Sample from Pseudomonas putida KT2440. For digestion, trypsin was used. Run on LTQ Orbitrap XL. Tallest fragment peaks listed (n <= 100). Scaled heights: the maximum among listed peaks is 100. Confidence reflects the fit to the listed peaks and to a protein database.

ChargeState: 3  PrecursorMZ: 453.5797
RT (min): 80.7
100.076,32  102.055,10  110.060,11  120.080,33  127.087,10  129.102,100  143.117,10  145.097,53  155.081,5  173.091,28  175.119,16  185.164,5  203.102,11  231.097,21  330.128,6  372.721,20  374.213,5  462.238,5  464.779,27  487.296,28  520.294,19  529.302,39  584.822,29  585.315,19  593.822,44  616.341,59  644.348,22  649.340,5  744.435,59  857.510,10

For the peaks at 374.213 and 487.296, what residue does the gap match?
The interval measures 113.083 and matches leucine or isoleucine (L/I), residue mass 113.084.

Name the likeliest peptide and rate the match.
ATEEAIKELQAR
Posterior probability: 99%

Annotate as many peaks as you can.
imm(E): 102.055
a2: 145.097
b2-H2O: 155.081
b2: 173.091
y1: 175.119
internal TE-CO: 203.102
internal TE: 231.097
internal EEA: 330.128
y6++: 372.721
y3: 374.213
y8++: 464.779
y4: 487.296
y9-H2O++: 520.294
y9++: 529.302
y10-H2O++: 584.822
y10-NH3++: 585.315
y10++: 593.822
y5: 616.341
y11++: 644.348
y6: 744.435
y7: 857.510